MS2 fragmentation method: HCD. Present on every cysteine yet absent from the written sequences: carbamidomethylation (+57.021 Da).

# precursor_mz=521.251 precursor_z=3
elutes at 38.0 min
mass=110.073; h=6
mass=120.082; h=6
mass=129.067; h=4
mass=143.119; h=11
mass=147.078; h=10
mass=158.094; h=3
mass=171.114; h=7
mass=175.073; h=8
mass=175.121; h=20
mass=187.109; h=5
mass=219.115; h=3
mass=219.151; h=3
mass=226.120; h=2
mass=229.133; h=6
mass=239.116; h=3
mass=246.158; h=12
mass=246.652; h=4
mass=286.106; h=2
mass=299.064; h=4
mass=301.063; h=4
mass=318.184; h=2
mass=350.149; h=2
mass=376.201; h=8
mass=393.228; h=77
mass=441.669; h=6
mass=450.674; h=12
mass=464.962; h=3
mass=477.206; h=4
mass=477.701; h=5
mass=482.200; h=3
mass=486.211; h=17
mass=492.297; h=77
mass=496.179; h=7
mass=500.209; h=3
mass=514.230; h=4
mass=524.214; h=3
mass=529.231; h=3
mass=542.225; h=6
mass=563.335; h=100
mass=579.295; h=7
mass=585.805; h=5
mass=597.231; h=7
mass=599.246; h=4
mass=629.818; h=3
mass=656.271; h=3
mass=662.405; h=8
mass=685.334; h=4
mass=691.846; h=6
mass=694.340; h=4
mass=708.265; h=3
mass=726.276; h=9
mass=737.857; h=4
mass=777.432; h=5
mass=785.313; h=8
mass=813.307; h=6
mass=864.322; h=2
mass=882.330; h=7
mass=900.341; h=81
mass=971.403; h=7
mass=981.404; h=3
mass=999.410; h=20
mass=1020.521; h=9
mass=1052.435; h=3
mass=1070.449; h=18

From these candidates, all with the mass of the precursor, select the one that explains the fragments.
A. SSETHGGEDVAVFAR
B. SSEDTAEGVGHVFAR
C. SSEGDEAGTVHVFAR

Answer: A (SSETHGGEDVAVFAR). Matches (b and y ions) = 23 for A, 10 for B and 10 for C.

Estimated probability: 0.99
Labelled peaks: y1 175.121, y2 246.158, y3 393.228, y4 492.297, y4 2+ 246.652, y5 563.335, y6 662.405, y7 777.432, y10 1020.521, y11 2+ 579.295, y12 2+ 629.818, y13 2+ 694.340, y14 2+ 737.857, b2 175.073, b5 542.225, b6 599.246, b7 656.271, b8 785.313, b9 900.341, b9 2+ 450.674, b10 999.410, b10 2+ 500.209, b11 1070.449, y1-NH3 158.094, y2-NH3 229.133, y3-NH3 376.201, y13-H2O 2+ 685.334, b3-H2O 286.106, b5-H2O 524.214, b9-H2O 882.330, b9-H2O 2+ 441.669, b10-H2O 981.404, b11-H2O 1052.435, a2 147.078, a5 514.230, internal-VA-CO 143.119, internal-VA 171.114, internal-FA 219.115, internal-TH 239.116, internal-AVF 318.184, immonium H 110.073, immonium F 120.082